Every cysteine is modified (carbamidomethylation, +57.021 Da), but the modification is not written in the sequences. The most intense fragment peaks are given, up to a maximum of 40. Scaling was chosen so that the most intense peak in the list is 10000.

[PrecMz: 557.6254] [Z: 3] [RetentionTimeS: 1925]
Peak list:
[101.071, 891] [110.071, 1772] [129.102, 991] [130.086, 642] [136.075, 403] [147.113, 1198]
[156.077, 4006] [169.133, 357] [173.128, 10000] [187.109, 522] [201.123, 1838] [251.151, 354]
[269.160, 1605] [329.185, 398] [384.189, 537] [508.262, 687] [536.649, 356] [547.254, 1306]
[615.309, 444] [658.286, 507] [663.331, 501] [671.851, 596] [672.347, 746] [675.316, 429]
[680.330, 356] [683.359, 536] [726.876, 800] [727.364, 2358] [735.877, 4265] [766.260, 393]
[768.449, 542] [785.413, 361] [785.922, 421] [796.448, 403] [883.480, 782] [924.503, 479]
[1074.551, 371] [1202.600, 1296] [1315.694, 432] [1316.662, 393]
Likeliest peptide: TVQLRNGNLQYDLH
Reliability: 0.99
Other possibilities: n/a
Modified residues: none; Precursor error: +0.5 ppm; Cleavages seen: 10 of 13; Species: Homo sapiens; Residues the ladder does not order: R5-N8
Identified fragments:
ion	m/z
imm Q	101.071
imm H	110.071
imm Y	136.075
y1	156.077
a2	173.128
b2	201.123
y2-18	251.151
y2	269.160
b3	329.185
y3	384.189
y4	547.254
y10^2	615.309
y5-17	658.286
y11-17^2	663.331
y11^2	671.851
y11^2 M+1	672.347
y5	675.316
y12-18^2	726.876
y12-17^2	727.364
y12^2	735.877
y13^2	785.413
b8	883.480

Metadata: Species: Homo sapiens. Fragmentation by HCD.